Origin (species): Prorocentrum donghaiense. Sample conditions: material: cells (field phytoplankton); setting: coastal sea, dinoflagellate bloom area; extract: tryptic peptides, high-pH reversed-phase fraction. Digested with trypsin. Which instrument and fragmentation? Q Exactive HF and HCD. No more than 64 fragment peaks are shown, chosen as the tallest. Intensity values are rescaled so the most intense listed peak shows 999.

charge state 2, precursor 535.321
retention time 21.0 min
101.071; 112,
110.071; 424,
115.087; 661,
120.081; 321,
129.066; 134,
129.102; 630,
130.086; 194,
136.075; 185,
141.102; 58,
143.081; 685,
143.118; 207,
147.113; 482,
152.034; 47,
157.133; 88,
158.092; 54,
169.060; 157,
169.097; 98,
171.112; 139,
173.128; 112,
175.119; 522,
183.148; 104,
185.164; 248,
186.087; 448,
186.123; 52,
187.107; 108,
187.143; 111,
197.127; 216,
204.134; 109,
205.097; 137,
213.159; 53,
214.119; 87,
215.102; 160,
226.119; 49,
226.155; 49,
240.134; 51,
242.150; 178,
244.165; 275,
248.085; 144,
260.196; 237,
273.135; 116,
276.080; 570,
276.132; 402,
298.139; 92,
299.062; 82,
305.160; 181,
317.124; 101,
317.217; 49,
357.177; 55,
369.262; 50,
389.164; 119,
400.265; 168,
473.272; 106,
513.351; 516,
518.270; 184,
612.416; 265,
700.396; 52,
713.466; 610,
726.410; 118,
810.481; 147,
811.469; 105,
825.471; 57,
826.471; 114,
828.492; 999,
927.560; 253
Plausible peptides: {"AAVDTVLRPK": "99%"}
Chemical formula: C47H84N14O14; Explained intensity: 54%; Protein match: PCI domain-containing protein (PCOR1329_LOCUS26558, A0ABN9S512); Measured neutral mass: 1068.627 Da; Residues whose order the peaks leave open: none
Assigned peaks: y1 (147.113); y2 (244.165); y3 (400.265); y4 (513.351); y5 (612.416); y6 (713.466); y7 (828.492); y8 (927.560); b2 (143.081); b3 (242.150); b4 (357.177); b8 (826.471); y1-H2O (129.102); y1-NH3 (130.086); y2-H2O (226.155); y7-H2O (810.481); y7-NH3 (811.469); a2 (115.087); int AV-CO (143.118); int AV (171.112); int VL-CO (185.164); int VD-CO (187.107); int VL (213.159); int VD (215.102); int VLR (369.262)